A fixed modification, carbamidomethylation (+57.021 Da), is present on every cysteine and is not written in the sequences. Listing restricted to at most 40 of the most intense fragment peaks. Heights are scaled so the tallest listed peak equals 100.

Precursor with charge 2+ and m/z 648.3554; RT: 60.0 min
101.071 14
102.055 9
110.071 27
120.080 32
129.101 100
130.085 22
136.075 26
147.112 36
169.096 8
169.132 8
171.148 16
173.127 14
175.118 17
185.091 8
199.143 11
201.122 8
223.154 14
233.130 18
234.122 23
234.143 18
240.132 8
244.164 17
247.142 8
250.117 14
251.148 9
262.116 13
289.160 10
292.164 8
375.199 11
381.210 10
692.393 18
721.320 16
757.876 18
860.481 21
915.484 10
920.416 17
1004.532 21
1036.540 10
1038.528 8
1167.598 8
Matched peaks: 120.08 is Imm-F, 129.10 is y(1)-H2O, 130.09 is y(1)-NH3, 136.08 is Imm-Y, 147.11 is y(1), 234.14 is y(2), 292.16 is b(2), 381.21 is y(3), 692.39 is y(6), 860.48 is y(8), 915.48 is b(9), 1004.53 is y(10), 1167.60 is y(11)
Proposed sequence: KYGSPAPTIFSK
Assignment confidence: confident
Modifications: none
Formula: C61H94N14O17
Matched intensity: 48%
Cleavages seen: 7 of 11
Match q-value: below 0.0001
From protein: Histidine triad nucleotide binding protein 2 (HINT2, A0A671UHA4)
Location: 48-59
Organism: Sparus aurata
Observed mass: 1294.696 Da
Residues the ladder does not order: G3-S4, P5-A6, P7-I9

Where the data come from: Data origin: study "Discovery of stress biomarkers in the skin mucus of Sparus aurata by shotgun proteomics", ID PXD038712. Derived from Sparus aurata. The sample: material: skin mucus; treatment: hypoxia. Protease used: trypsin. The instrument used was Q Exactive.